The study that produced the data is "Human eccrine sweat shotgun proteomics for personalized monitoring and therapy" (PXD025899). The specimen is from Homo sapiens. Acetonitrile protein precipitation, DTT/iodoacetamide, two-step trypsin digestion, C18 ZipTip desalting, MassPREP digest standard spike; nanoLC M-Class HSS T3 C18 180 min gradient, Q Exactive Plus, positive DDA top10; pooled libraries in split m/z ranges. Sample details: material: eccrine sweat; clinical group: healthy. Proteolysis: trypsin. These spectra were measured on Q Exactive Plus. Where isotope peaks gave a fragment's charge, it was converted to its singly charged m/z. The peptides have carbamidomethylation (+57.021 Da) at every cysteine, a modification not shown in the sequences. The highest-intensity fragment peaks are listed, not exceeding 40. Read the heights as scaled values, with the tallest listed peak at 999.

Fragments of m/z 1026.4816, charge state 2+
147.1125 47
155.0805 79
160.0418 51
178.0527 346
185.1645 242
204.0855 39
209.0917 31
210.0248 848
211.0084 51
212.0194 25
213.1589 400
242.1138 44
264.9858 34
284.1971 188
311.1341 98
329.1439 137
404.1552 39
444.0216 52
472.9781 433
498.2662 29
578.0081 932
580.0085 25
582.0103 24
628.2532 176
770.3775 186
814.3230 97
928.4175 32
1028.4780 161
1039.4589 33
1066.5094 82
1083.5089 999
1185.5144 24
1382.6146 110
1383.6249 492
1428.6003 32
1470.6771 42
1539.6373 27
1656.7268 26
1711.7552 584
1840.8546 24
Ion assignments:
1083.5089: y_10
1383.6249: b_14
213.1589: b_2
185.1645: a_2
770.3775: y_7
329.1439: int(PGSS)
1382.6146: y_13
1066.5094: b_11
147.1125: y_1
242.1138: int(PGS)
498.2662: y_4
1539.6373: y_15-NH3
Matches:
1. VLEPGSSPSDPTDTGNFGFK [medium, 80%]
Neutral mass: 2050.949 Da